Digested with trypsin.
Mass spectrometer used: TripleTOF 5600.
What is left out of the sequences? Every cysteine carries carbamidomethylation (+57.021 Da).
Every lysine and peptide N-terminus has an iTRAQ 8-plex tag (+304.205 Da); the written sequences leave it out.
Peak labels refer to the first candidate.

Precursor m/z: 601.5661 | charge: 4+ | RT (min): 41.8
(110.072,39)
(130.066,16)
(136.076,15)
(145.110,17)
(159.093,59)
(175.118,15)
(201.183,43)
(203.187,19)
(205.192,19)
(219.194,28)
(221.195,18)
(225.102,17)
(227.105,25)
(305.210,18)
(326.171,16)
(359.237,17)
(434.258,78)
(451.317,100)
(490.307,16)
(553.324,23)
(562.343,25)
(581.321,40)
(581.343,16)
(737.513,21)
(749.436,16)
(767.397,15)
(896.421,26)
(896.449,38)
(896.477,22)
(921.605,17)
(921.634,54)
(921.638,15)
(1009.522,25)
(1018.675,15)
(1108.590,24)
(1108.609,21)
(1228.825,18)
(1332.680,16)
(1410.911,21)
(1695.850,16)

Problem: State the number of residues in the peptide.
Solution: Number of residues: 14.

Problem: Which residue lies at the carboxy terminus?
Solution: Lysine, symbol K.

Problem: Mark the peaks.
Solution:
y1 +K 451.317
b1 +E 434.258
b2 +F 581.321
b3 +W 767.397
b4 +E 896.449
b5 +I 1009.522
b6 +V 1108.590
b8 +HS 1332.680
b11 +FTD 1695.850
y2-NH3 562.343
a2 553.324
immonium H 110.072
immonium W 159.093
cleaved tag 305.210

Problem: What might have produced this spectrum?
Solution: EFWEIVHSFTDEQK
Confidence: very strong, 99%

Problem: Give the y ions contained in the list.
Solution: y1.

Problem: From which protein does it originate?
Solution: Ubiquitin-protein ligase E3A (UBE3A, A0ABI7XAC8), residues 835 to 848.

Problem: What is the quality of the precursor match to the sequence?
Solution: The calculated m/z is 601.5665, so the error is -0.6 ppm.